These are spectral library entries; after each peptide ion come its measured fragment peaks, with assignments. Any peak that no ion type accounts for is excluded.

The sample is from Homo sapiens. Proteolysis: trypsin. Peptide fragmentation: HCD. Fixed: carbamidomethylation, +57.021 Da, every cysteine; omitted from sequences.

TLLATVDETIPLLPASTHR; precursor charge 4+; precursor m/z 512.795
> 102.056:6 imm E
> 110.072:3 imm H
> 157.135:3 int LA-CO
> 173.130:3 int TV-CO
> 175.120:6 y1
> 183.151:50 int IP-CO
> 185.130:5 int LA
> 187.145:51 a2
> 201.125:3 int TV
> 211.145:84 int IP
> 215.140:28 b2
> 245.078:8 int DE
> 268.167:4 int LAT-H2O
> 286.178:3 int LAT
> 324.230:27 int IPL
> 328.116:8 int DET-H2O
> 328.225:10 b3
> 331.196:10 y9+++
> 334.680:21 y6++
> 346.126:5 int DET
> 391.222:8 y7++
> 399.263:5 b4
> 482.304:7 b5-H2O
> 496.291:29 y9++
> 571.298:8 y5
> 581.369:9 b6-H2O
> 651.324:3 y6-NH3
> 668.351:100 y6
> 714.407:4 b7
> 781.436:21 y7
> 843.456:4 b8
> 894.522:5 y8
> 926.488:9 b9-H2O
> 991.576:11 y9
ID confidence: 0.99

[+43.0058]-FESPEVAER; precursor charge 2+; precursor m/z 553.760
> 102.055:5 imm E
> 120.081:68 imm F
> 157.097:4 int SP-CO
> 163.086:91 a1
> 175.119:12 y1
> 185.092:6 int SP
> 191.081:81 b1
> 217.082:4 int ES
> 227.103:7 int PE
> 320.124:39 b2
> 350.684:43 y6++
> 375.198:19 y3
> 385.195:13 y7-H2O++
> 389.148:5 b3-H2O
> 394.200:15 y7++
> 407.156:10 b3
> 474.267:14 y4
> 603.310:11 y5
> 700.362:100 y6
> 787.394:83 y7
> 898.426:10 y8-H2O
> 916.436:48 y8
ID confidence: 0.99

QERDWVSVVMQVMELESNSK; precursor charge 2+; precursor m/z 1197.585
> 129.103:5 y1-H2O
> 147.114:5 y1
> 234.146:11 y2
> 260.108:2 int MQ
> 331.162:5 y3-NH3
> 348.190:10 y3
> 359.178:4 int VMQ
> 374.177:3 int MEL
> 414.213:3 b3
> 418.198:4 y4-NH3
> 435.223:32 y4
> 511.227:3 b4-H2O
> 512.219:3 b4-NH3
> 529.239:14 b4
> 546.252:5 y5-H2O
> 564.266:17 y5
> 677.352:15 y6
> 679.837:3 b11++
> 715.327:4 b5
> 720.866:2 b12-NH3++
> 729.372:5 b12++
> 797.364:3 b6-NH3
> 806.395:12 y7
> 814.391:13 b6
> 901.426:5 b7
> 937.436:17 y8
> 983.464:3 b8-NH3
> 1000.492:13 b8
> 1036.506:10 y9
> 1069.035:4 y18++
> 1071.561:5 a9
> 1082.538:5 b9-NH3
> 1099.560:16 b9
> 1125.030:3 y19-NH3++
> 1147.537:3 y10-NH3
> 1164.563:6 y10
> 1188.590:28 prec-H2O++
> 1189.077:100 prec-NH3++
> 1230.606:11 b10
> 1295.610:10 y11
> 1358.665:9 b11
> 1394.683:9 y12
> 1440.710:3 b12-NH3
> 1457.732:10 b12
> 1580.792:6 y14
> 1588.789:5 b13
> 1589.780:6 b13 M+1
> 1717.812:7 b14
> 1830.917:4 b15
> 1865.943:3 y16
> 1959.938:6 b16
ID confidence: 0.99

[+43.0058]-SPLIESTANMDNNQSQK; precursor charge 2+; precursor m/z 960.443
> 147.113:21 y1
> 183.149:16 int PL-CO
> 210.088:20 b2-H2O
> 211.144:34 int PL
> 228.098:30 b2
> 258.145:7 y2-NH3
> 275.171:8 y2
> 313.187:17 a3
> 324.227:21 int PLI
> 341.182:82 b3
> 362.204:34 y3
> 426.271:7 a4
> 453.271:50 int PLIE
> 454.266:45 b4
> 490.260:10 y4
> 540.303:24 int PLIES
> 583.308:19 b5
> 604.305:7 y5
> 718.345:18 y6
> 790.355:7 y14++
> 824.411:7 b8-H2O
> 833.374:36 y7
> 886.415:10 y16-H2O++
> 886.912:35 y16-NH3++
> 895.423:100 y16++
> 964.416:21 y8
> 1061.427:7 y9-NH3
> 1078.457:52 y9
> 1149.496:47 y10
> 1250.540:32 y11
> 1337.575:55 y12
> 1448.601:6 y13-H2O
> 1449.593:14 y13-NH3
> 1466.618:62 y13
> 1579.698:17 y14
ID confidence: 0.99

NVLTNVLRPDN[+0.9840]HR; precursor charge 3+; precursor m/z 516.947
> 110.072:2 imm H
> 157.108:3 y1-H2O
> 158.092:2 y1-NH3
> 175.119:22 y1
> 186.124:72 a2
> 214.118:16 b2
> 216.098:2 int TN
> 294.168:10 y2-H2O
> 295.151:1 y2-NH3
> 309.193:1 b3-H2O
> 310.176:1 b3-NH3
> 312.178:100 y2
> 327.202:4 b3
> 409.194:2 y3-H2O
> 427.205:5 y3
> 428.251:2 b4
> 504.275:2 y8++
> 602.812:2 y10-H2O++
> 603.309:2 y10-NH3++
> 611.822:7 y10++
> 639.282:3 y5
> 659.355:7 y11-H2O++
> 668.362:22 y11++
ID confidence: 0.99